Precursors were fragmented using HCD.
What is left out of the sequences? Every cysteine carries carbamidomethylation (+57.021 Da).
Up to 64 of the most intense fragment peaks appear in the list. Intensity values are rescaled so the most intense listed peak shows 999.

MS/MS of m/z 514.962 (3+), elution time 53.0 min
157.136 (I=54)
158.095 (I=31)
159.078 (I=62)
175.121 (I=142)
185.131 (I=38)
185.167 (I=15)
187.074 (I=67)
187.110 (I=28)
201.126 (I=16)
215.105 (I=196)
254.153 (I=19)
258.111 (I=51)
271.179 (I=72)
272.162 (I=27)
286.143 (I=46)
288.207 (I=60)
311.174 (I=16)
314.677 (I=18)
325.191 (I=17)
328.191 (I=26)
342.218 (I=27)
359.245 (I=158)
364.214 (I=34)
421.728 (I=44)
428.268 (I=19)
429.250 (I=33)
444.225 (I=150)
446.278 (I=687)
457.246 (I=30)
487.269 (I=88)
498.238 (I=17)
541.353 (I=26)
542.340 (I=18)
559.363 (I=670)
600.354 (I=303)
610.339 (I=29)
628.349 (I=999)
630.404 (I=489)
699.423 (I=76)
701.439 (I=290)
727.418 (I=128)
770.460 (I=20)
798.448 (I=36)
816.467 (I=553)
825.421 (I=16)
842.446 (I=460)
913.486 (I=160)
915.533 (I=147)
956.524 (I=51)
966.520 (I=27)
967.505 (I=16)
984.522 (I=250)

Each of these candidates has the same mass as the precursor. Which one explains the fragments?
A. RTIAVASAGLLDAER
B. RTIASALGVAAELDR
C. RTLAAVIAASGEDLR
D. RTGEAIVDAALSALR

D
Ion matches (b and y): 5 for A, 3 for B, 2 for C and 20 for D.

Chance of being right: 99%
Fragment assignments: 157.136 (internal-AI-CO), 158.095 (b3 2+), 159.078 (internal-TG), 175.121 (y1), 185.131 (internal-AI), 187.074 (internal-GE), 187.110 (internal-VD-CO), 201.126 (internal-LS), 215.105 (internal-VD), 254.153 (internal-ALS-H2O), 258.111 (internal-GEA), 271.179 (y2-NH3), 272.162 (internal-ALS), 286.143 (internal-VDA), 288.207 (y2), 314.677 (b6 2+), 328.191 (internal-IVD), 342.218 (y3-NH3), 359.245 (y3), 364.214 (b7 2+), 421.728 (b8 2+), 428.268 (y4-H2O), 429.250 (y4-NH3), 444.225 (b4), 446.278 (y4), 457.246 (b9 2+), 498.238 (b5-NH3), 541.353 (y5-H2O), 542.340 (y5-NH3), 559.363 (y5), 600.354 (a6), 610.339 (b6-H2O), 628.349 (b6), 630.404 (y6), 699.423 (a7), 701.439 (y7), 727.418 (b7), 816.467 (y8), 825.421 (b8-NH3), 842.446 (b8), 913.486 (b9), 915.533 (y9), 956.524 (a10), 966.520 (b10-H2O), 967.505 (b10-NH3), 984.522 (b10)